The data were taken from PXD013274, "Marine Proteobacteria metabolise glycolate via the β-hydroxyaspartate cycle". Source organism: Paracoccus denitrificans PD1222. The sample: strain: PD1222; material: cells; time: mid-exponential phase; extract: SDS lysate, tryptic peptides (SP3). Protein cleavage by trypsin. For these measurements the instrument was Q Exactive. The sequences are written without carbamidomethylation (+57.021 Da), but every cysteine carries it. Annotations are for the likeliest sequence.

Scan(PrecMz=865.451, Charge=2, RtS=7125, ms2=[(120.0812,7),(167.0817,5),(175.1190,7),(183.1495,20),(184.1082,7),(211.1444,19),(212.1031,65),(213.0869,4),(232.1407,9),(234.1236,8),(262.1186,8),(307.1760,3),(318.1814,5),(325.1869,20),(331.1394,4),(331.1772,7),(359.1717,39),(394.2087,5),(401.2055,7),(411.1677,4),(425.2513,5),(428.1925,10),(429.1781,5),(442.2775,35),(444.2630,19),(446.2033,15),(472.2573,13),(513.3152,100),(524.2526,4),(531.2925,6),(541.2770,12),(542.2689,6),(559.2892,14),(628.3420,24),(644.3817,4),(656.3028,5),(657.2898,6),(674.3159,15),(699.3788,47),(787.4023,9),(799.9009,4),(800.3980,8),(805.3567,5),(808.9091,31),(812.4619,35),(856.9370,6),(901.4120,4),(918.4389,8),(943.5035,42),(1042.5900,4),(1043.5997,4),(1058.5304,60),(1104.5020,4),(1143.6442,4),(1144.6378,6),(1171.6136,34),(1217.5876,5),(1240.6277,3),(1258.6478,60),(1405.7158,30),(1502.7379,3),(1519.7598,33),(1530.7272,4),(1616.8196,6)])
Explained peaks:
175.1190  y(1)
232.1407  y(2)
442.2775  y(4)
513.3152  y(5)
628.3420  y(6)
699.3788  y(7)
812.4619  y(8)
943.5035  y(9)
1058.5304  y(10)
1171.6136  y(11)
1258.6478  y(12)
1405.7158  y(13)
1519.7598  y(14)
1616.8196  y(15)
808.9091  y(15)²⁺
211.1444  b(2)
325.1869  b(3)
472.2573  b(4)
559.2892  b(5)
787.4023  b(7)
918.4389  b(8)
1217.5876  b(11)
425.2513  y(4)-NH3
1240.6277  y(12)-H2O
1502.7379  y(14)-NH3
799.9009  y(15)-H2O²⁺
800.3980  y(15)-NH3²⁺
307.1760  b(3)-H2O
541.2770  b(5)-H2O
901.4120  b(8)-NH3
183.1495  a(2)
444.2630  a(4)
531.2925  a(5)
856.9370  precursor-NH3²⁺
184.1082  PN-CO internal
212.1031  PN internal
234.1236  NF-CO internal
262.1186  NF internal
359.1717  PNF internal
446.2033  PNFS internal
674.3159  PNFSLD internal
120.0812  imm F
Best hit: IPNFSLDMLADAPLGR, probability 99%
Formula: C77H124N20O23S
Intensity explained: 89%
Cleavages seen: 14 of 15
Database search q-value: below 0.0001
Order not fixed by the main ion series: P13-L14